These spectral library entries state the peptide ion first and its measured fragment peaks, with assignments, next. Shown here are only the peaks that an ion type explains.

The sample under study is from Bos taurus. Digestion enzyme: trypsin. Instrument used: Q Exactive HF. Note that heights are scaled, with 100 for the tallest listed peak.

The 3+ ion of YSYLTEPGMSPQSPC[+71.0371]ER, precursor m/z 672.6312
175.119,38 "y1" | 223.108,16 "a2" | 313.151,17 "int(SPQ)" | 373.154,24 "int(PGMS)" | 396.156,27 "b3-H2O" | 414.167,15 "b3" | 435.697,15 "y7-NH3++" | 444.206,63 "y7++" | 575.262,61 "y4" | 621.275,18 "y11-H2O++"
630.276,26 "y11++" | 662.294,76 "y5" | 790.352,22 "y6" | 887.397,100 "y7" | 974.432,34 "y8"
Conf.: 0.99